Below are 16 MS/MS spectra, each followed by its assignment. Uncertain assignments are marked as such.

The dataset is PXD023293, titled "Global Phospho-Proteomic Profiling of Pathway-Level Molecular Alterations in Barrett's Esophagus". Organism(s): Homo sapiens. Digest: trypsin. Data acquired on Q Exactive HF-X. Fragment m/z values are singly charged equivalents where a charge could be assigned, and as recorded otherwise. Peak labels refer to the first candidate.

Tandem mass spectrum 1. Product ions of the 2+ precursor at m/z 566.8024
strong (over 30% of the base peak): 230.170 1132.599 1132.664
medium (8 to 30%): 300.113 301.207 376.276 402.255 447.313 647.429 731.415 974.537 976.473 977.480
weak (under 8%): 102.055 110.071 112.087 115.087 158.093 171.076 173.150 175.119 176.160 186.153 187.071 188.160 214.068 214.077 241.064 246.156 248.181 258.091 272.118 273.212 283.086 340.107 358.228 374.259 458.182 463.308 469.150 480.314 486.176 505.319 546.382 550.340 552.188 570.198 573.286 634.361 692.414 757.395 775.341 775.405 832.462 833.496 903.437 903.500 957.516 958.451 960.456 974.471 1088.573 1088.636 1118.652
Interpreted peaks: no ion series assigned
What it could be: not identified

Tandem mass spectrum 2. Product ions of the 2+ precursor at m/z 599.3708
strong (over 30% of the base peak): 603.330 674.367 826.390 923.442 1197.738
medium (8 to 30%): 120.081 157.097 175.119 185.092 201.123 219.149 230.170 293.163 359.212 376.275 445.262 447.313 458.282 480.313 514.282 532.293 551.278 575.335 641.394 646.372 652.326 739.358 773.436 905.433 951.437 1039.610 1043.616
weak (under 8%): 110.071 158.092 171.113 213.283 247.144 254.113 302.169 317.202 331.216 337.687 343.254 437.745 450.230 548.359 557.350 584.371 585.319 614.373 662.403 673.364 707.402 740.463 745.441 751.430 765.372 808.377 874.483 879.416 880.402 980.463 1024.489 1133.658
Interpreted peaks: y1 +K[TMT6plex] (376.275); y2 +A (447.313); y3 +H (584.371); y4 +G (641.394); y5 +V (740.463); b1 +[TMT6plex]-E (359.212); b2 +V (458.282); b3 +V (557.350); b4 +G (614.373); b5 +H (751.430); a1 (331.216); prec (1197.738); immonium H (110.071); tag ion (230.170)
What it could be:
1) [TMT6plex]-EVVGHAK[TMT6plex] [90%]
Precursor mass error: -1.0 ppm
Bonds covered: 6 of 6

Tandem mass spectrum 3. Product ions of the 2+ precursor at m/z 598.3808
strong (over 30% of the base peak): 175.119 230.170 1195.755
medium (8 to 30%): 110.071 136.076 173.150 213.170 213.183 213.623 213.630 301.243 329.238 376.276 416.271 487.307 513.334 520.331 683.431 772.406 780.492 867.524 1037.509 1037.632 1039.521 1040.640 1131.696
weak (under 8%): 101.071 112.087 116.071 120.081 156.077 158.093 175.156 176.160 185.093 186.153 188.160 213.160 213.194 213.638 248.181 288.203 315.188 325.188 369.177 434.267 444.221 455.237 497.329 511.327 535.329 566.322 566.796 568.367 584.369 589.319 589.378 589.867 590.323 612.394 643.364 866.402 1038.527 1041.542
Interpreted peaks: y1 +K[TMT6plex] (376.276); y2 +H (513.334); y3 +A (584.369); y5 +PV (780.492); y6 +S (867.524); y6(2+) (434.267); b1 +[TMT6plex]-V (329.238); b2 +S (416.271); b4 +PV (612.394); b5 +A (683.431); a1 (301.243); prec-18(2+) (589.378); prec-17(2+) (589.867); prec (1195.755); immonium H (110.071); tag ion (230.170)
What it could be:
1) [TMT6plex]-VSPVAHK[TMT6plex] [95%]
Precursor mass error: -1.7 ppm
Bonds covered: 5 of 6

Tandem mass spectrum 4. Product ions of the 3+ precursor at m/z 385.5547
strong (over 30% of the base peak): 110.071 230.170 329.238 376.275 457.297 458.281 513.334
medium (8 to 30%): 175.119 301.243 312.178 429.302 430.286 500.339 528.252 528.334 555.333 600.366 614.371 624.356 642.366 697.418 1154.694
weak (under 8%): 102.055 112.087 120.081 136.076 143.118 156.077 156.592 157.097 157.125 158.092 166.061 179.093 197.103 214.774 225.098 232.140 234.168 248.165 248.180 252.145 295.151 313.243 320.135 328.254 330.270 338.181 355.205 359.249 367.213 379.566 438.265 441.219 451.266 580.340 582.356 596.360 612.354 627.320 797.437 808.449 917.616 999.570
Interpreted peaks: y1 +R (175.119); y2 +H (312.178); y2(2+) (156.592); y3 +E (441.219); y4 +S (528.252); y5 +V (627.320); b1 +[TMT6plex]-V (329.238); b3 +GA (457.297); b4 +A (528.334); y1-17 (158.092); y2-17 (295.151); a1 (301.243); a3 (429.302); a4 (500.339); immonium E (102.055); immonium H (110.071); immonium R-17 (112.087); tag ion (230.170)
What it could be:
1) [TMT6plex]-VGAAVSEHR [99%]
Precursor mass error: +1.4 ppm
Bonds covered: 7 of 8

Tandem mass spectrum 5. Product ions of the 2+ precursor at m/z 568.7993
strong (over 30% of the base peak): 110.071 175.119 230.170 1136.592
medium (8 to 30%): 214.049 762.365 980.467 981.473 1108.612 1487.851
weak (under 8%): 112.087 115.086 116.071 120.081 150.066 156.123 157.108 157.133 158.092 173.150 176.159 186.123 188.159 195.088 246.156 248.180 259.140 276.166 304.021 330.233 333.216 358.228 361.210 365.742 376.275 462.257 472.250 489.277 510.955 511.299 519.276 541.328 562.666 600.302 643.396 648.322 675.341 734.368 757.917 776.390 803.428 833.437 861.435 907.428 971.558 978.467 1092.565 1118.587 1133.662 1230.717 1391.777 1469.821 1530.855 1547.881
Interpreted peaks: y1 +R (175.119); y2 +T (276.166); y4 +NV (489.277); y6 +GE (675.341); y7 +T (776.390); b1 +[TMT6plex]-M (361.210); b2 +T (462.257); b3 +G (519.276); b4 +E (648.322); b5 +N (762.365); b6 +V (861.435); y1-18 (157.108); y1-17 (158.092); y2-17 (259.140); y4-17 (472.250); a1 (333.216); a5 (734.368); a6 (833.437); prec (1136.592); immonium R-17 (112.087); tag ion (230.170)
What it could be:
1) [TMT6plex]-MTGENVTR [95%]
Precursor mass error: -1.6 ppm
Bonds covered: 7 of 7

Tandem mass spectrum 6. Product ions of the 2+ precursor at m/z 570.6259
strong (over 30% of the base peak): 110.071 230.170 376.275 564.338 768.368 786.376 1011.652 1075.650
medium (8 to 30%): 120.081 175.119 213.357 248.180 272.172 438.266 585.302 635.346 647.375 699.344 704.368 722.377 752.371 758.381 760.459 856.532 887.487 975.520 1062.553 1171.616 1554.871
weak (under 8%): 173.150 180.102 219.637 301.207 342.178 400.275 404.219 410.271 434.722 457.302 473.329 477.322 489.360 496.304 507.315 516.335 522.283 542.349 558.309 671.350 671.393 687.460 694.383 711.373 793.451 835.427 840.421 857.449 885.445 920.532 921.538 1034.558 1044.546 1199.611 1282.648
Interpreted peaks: no ion series assigned
What it could be: unknown

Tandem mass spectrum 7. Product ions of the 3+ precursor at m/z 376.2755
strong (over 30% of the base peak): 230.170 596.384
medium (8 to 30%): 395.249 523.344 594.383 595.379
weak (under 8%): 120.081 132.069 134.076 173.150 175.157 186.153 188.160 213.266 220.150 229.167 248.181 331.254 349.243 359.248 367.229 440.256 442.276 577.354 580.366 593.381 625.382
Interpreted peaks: no ion series assigned
What it could be: none found

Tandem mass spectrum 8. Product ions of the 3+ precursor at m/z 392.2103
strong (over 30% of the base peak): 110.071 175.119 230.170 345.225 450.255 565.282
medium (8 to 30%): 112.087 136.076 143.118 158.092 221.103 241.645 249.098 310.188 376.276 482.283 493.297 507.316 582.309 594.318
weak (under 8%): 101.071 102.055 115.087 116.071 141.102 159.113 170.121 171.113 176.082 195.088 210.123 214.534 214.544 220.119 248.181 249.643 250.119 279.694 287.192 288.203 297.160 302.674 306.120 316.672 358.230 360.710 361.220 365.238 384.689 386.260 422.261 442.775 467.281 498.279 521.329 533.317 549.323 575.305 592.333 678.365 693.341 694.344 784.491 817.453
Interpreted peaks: y1 +R (175.119); y2 +L (288.203); y3 +G (345.225); y4 +H (482.283); y4(2+) (241.645); b2 +[TMT6plex]-YG (450.255); b3 +D (565.282); b4 +Q (693.341); y1-17 (158.092); y5-17(2+) (297.160); a1 (365.238); a2 (422.261); internal GL-28 (143.118); internal GL (171.113); internal HG (195.088); immonium Q (101.071); immonium H (110.071); immonium R-17 (112.087); immonium Y (136.076); tag ion (230.170)
What it could be:
1) [TMT6plex]-YGDQHGLR [90%]
Precursor mass error: -0.2 ppm
Bonds covered: 6 of 7

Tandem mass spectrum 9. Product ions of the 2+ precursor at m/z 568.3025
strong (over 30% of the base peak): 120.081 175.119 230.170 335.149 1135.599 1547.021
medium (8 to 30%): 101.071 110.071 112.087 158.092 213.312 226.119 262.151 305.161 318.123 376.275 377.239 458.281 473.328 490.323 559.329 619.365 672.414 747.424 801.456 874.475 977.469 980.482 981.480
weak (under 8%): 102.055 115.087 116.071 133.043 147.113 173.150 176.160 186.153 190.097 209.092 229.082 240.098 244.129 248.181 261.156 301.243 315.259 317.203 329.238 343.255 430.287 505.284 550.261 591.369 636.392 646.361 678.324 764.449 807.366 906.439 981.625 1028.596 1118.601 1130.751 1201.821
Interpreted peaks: y1 +R (175.119); y2 +C[Carbamidomethyl] (335.149); y5 +TLE (678.324); y6 +E (807.366); b1 +[TMT6plex]-V (329.238); b2 +E (458.281); b3 +T (559.329); b4 +L (672.414); b5 +E (801.456); y1-17 (158.092); y2-17 (318.123); a1 (301.243); a2 (430.287); prec (1135.599); immonium E (102.055); immonium R-17 (112.087); immonium C(cam) (133.043); tag ion (230.170)
What it could be:
1) [TMT6plex]-VETLEC[Carbamidomethyl]R [80%]
2) anything else [20%]

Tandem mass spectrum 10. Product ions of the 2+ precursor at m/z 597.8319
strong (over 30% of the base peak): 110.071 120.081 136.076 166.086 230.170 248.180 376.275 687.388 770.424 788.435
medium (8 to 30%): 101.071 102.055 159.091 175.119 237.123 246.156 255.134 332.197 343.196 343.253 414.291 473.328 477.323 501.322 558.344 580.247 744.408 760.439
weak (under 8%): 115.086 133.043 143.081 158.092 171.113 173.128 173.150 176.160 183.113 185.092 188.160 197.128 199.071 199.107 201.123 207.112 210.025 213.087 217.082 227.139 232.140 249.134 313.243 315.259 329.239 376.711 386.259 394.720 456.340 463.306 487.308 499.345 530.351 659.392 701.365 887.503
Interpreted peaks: no ion series assigned
What it could be: no peptide assigned

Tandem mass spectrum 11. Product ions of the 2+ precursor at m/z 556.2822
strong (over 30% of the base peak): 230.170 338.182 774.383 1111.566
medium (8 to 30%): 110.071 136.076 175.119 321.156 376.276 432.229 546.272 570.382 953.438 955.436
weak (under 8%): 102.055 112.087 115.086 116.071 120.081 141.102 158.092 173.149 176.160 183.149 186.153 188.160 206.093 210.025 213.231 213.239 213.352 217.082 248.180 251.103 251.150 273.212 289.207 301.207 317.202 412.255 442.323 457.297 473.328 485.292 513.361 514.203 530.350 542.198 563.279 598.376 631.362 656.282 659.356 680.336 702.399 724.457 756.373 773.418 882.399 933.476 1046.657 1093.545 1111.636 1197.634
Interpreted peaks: y1 +R (175.119); y2 +Y (338.182); y5 +NLD (680.336); b1 +[TMT6plex]-S (317.202); b2 +D (432.229); b3 +N (546.272); b4 +L (659.356); b5 +D (774.383); y1-17 (158.092); y2-17 (321.156); b5-18 (756.373); a1 (289.207); a4 (631.362); immonium R-17 (112.087); immonium Y (136.076); tag ion (230.170)
What it could be:
1) [TMT6plex]-SDNLDYR [85%]
2) anything else [15%]
Precursor mass error: -0.9 ppm
Bonds covered: 6 of 6

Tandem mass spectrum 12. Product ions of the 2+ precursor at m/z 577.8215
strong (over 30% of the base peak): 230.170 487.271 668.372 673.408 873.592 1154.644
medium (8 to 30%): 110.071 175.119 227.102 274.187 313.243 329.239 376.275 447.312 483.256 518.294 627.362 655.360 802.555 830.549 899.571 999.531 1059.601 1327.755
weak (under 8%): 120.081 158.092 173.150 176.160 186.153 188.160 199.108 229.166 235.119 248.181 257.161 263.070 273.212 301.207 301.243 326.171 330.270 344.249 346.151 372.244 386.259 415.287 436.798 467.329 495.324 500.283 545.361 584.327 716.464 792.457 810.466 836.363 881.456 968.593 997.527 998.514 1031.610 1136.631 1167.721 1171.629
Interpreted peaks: y1 +R (175.119); y2 +V (274.187); y4 +PE (500.283); y6 +PA (668.372); b1 +[TMT6plex]-A (301.207); b2 +A (372.244); b3 +D (487.271); b4 +P (584.327); b5 +A (655.360); b7 +PE (881.456); y1-17 (158.092); y2-17 (257.161); y4-17 (483.256); a1 (273.212); a2 (344.249); a5 (627.362); internal PEV (326.171); tag ion (230.170)
What it could be:
1) [TMT6plex]-AADPAPEVR [90%]
Precursor mass error: -0.8 ppm
Bonds covered: 7 of 8

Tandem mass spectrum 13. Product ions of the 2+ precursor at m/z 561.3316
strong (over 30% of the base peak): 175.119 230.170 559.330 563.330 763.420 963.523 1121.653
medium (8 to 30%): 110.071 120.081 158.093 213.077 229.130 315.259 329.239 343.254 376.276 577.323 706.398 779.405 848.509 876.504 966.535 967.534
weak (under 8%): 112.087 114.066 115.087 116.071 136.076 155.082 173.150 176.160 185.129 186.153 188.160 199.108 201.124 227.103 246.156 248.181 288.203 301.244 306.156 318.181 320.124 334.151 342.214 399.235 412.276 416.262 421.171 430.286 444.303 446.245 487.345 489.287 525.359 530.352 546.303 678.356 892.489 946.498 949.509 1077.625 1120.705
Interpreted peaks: y1 +R (175.119); y2 +A (246.156); y4 +GL (416.262); y5 +F (563.330); y6 +D (678.356); y7 +T (779.405); b1 +[TMT6plex]-I (343.254); b2 +T (444.303); b3 +D (559.330); b4 +F (706.398); b5 +G (763.420); b6 +L (876.504); y1-17 (158.093); y2-17 (229.130); y3-17 (342.214); y4-17 (399.235); y5-17 (546.303); a1 (315.259); a6 (848.509); prec (1121.653); internal LA (185.129); internal FGL (318.181); internal DFG (320.124); internal TDFG (421.171); immonium R-17 (112.087); immonium F (120.081); tag ion (230.170)
What it could be:
1) [TMT6plex]-ITDFGLAR [95%]
Precursor mass error: +3.8 ppm
Bonds covered: 7 of 7

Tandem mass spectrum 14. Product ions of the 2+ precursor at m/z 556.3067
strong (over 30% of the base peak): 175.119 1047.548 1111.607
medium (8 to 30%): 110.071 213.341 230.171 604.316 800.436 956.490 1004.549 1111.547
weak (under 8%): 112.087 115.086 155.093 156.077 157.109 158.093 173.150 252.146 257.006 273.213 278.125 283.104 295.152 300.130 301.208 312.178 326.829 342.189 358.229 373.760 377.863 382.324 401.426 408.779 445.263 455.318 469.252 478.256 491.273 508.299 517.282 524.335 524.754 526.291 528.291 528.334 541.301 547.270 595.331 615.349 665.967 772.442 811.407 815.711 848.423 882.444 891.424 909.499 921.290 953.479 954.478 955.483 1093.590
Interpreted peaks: y1 +R (175.119); y2 +H (312.178); y4 +PV (508.299); y5 +S (595.331); y7 +SE (811.407); b1 +[TMT6plex]-A (301.208); b3 +SE (517.282); b4 +S (604.316); b6 +PV (800.436); b7(2+) +H (469.252); y1-18 (157.109); y1-17 (158.093); y2-17 (295.152); y4-17 (491.273); a1 (273.213); a6 (772.442); prec (1111.607); immonium H (110.071); immonium R-17 (112.087); tag ion (230.171)
What it could be:
1) [TMT6plex]-ASESPVHR [50%]
2) anything else [50%]

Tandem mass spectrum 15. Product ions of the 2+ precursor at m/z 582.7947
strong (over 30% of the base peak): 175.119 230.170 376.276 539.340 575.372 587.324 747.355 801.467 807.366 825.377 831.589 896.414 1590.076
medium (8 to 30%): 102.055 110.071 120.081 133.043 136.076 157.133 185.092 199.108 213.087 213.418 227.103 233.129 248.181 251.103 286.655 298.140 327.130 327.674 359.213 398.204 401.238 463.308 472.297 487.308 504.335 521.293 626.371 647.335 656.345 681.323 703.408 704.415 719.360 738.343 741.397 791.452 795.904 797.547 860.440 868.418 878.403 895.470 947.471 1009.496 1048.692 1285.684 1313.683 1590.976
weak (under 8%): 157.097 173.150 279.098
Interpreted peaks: no ion series assigned
What it could be: no reliable match

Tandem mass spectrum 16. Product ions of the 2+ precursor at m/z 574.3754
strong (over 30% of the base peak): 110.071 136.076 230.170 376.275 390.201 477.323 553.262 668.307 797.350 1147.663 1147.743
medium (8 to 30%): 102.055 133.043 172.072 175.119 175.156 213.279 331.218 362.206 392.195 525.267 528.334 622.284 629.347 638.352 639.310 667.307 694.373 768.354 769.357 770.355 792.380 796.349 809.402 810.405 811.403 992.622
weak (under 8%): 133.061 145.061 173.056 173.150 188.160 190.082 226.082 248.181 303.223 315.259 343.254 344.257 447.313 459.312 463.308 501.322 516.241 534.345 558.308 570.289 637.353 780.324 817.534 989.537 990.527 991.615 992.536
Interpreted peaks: y1 +K[TMT6plex] (376.275); y2 +A (447.313); y3 +S (534.345); y6 +VAL (817.534); b1 +[TMT6plex]-T (331.218); b3 +VA (501.322); a1 (303.223); prec (1147.743); tag ion (230.170)
What it could be:
1) [TMT6plex]-TVALSAK[TMT6plex] [65%]
2) anything else [35%]